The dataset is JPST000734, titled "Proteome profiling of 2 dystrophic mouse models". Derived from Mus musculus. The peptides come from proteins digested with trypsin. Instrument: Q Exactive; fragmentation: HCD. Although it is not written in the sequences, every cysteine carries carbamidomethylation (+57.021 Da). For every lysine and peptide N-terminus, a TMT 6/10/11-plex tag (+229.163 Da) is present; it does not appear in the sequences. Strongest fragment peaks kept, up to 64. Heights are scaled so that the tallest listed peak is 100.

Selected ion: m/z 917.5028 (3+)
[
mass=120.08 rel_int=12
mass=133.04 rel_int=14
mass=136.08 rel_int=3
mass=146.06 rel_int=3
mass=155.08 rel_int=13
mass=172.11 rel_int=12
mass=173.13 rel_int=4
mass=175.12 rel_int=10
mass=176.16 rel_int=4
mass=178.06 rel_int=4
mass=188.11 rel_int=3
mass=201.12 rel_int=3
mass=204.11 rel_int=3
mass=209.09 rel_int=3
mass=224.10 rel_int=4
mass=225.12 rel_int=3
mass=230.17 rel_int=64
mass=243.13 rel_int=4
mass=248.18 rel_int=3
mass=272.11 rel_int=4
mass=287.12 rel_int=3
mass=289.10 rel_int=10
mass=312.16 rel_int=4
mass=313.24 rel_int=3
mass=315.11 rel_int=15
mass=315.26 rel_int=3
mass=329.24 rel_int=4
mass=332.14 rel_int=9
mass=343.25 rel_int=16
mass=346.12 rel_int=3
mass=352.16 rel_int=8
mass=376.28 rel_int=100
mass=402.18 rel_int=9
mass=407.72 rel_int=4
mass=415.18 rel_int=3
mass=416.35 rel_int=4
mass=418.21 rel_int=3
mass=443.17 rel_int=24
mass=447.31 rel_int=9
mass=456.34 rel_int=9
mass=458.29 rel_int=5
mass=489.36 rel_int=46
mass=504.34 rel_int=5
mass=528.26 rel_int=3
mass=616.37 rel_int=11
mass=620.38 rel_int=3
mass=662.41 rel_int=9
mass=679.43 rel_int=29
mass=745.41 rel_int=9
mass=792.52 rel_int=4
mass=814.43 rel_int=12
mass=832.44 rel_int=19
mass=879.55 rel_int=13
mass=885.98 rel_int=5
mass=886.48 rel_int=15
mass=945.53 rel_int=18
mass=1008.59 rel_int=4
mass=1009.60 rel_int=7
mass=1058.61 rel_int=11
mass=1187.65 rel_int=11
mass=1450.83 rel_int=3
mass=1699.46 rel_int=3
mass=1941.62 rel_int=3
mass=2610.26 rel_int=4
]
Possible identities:
- LLCESLLEPGCQLESLW[Trp->Kynurenin]IK | 0.90
PTMs: oxidation to kynurenine on W17
Elemental formula: C117[13C]8H206N26[15N]2O36S2
Calculated monoisotopic mass: 2749.4800 Da
Mass error: +2.4 ppm
Matched intensity: 73%
Bond coverage: 14 of 18
Peak annotations:
[
mass=120.08 rel_int=12 assignment=none
mass=133.04 rel_int=14 assignment=Imm-C(cam)
mass=136.08 rel_int=3 assignment=none
mass=146.06 rel_int=3 assignment=none
mass=155.08 rel_int=13 assignment=internal PG
mass=172.11 rel_int=12 assignment=none
mass=173.13 rel_int=4 assignment=internal SL-28
mass=175.12 rel_int=10 assignment=none
mass=176.16 rel_int=4 assignment=none
mass=178.06 rel_int=4 assignment=none
mass=188.11 rel_int=3 assignment=none
mass=201.12 rel_int=3 assignment=internal SL
mass=204.11 rel_int=3 assignment=none
mass=209.09 rel_int=3 assignment=none
mass=224.10 rel_int=4 assignment=none
mass=225.12 rel_int=3 assignment=internal LE-18
mass=230.17 rel_int=64 assignment=intact tag
mass=243.13 rel_int=4 assignment=internal LE
mass=248.18 rel_int=3 assignment=none
mass=272.11 rel_int=4 assignment=none
mass=287.12 rel_int=3 assignment=none
mass=289.10 rel_int=10 assignment=internal CQ
mass=312.16 rel_int=4 assignment=none
mass=313.24 rel_int=3 assignment=none
mass=315.11 rel_int=15 assignment=internal PGC
mass=315.26 rel_int=3 assignment=a1
mass=329.24 rel_int=4 assignment=none
mass=332.14 rel_int=9 assignment=none
mass=343.25 rel_int=16 assignment=b1
mass=346.12 rel_int=3 assignment=internal GCQ
mass=352.16 rel_int=8 assignment=none
mass=376.28 rel_int=100 assignment=y1
mass=402.18 rel_int=9 assignment=internal CQL
mass=407.72 rel_int=4 assignment=none
mass=415.18 rel_int=3 assignment=none
mass=416.35 rel_int=4 assignment=none
mass=418.21 rel_int=3 assignment=none
mass=443.17 rel_int=24 assignment=internal PGCQ
mass=447.31 rel_int=9 assignment=none
mass=456.34 rel_int=9 assignment=b2
mass=458.29 rel_int=5 assignment=none
mass=489.36 rel_int=46 assignment=y2
mass=504.34 rel_int=5 assignment=none
mass=528.26 rel_int=3 assignment=none
mass=616.37 rel_int=11 assignment=b3
mass=620.38 rel_int=3 assignment=none
mass=662.41 rel_int=9 assignment=y3-17
mass=679.43 rel_int=29 assignment=y3
mass=745.41 rel_int=9 assignment=b4
mass=792.52 rel_int=4 assignment=y4
mass=814.43 rel_int=12 assignment=b5-18
mass=832.44 rel_int=19 assignment=b5
mass=879.55 rel_int=13 assignment=y5
mass=885.98 rel_int=5 assignment=none
mass=886.48 rel_int=15 assignment=none
mass=945.53 rel_int=18 assignment=b6
mass=1008.59 rel_int=4 assignment=y6
mass=1009.60 rel_int=7 assignment=none
mass=1058.61 rel_int=11 assignment=b7
mass=1187.65 rel_int=11 assignment=b8
mass=1450.83 rel_int=3 assignment=none
mass=1699.46 rel_int=3 assignment=none
mass=1941.62 rel_int=3 assignment=none
mass=2610.26 rel_int=4 assignment=none
]